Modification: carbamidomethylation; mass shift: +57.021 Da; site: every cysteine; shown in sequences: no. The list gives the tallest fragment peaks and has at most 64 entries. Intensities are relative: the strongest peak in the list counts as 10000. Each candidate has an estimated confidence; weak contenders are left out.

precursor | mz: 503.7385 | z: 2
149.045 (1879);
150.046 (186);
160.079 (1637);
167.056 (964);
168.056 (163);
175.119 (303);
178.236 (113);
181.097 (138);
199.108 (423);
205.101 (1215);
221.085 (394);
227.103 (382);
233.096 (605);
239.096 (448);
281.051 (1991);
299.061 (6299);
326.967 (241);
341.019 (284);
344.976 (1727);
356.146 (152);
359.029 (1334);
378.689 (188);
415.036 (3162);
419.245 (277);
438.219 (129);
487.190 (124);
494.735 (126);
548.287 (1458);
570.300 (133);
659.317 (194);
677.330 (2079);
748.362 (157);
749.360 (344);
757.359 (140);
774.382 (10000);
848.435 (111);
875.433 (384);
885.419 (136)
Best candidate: MTPEEMLR (high, 99%)
Elemental formula: C41H71N11O14S2
Calculated monoisotopic mass: 1005.4623 Da
Error: +0.1 ppm
Share of listed intensity explained: 46%
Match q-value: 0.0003
Observed mass: 1005.462 Da
Peak labels:
149.045 (1879) (unassigned);
150.046 (186) (unassigned);
160.079 (1637) (unassigned);
167.056 (964) (unassigned);
168.056 (163) (unassigned);
175.119 (303) (y1);
178.236 (113) (unassigned);
181.097 (138) (internal-TP-H2O);
199.108 (423) (internal-TP);
205.101 (1215) (a2);
221.085 (394) (unassigned);
227.103 (382) (internal-PE);
233.096 (605) (b2);
239.096 (448) (unassigned);
281.051 (1991) (unassigned);
299.061 (6299) (unassigned);
326.967 (241) (unassigned);
341.019 (284) (unassigned);
344.976 (1727) (unassigned);
356.146 (152) (internal-PEE);
359.029 (1334) (unassigned);
378.689 (188) (y6-H2O(2+));
415.036 (3162) (unassigned);
419.245 (277) (y3);
438.219 (129) (y7(2+));
487.190 (124) (internal-PEEM);
494.735 (126) (prec-H2O(2+));
548.287 (1458) (y4);
570.300 (133) (unassigned);
659.317 (194) (y5-H2O);
677.330 (2079) (y5);
748.362 (157) (unassigned);
749.360 (344) (unassigned);
757.359 (140) (y6-NH3);
774.382 (10000) (y6);
848.435 (111) (unassigned);
875.433 (384) (y7);
885.419 (136) (unassigned)

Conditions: Organisms in this study: Spodoptera frugiperda and Trichoplusia ni. Protein digestion was performed with trypsin. These are deconvoluted peaks, so an ion of higher charge, the precursor included, can appear at its 1+ m/z.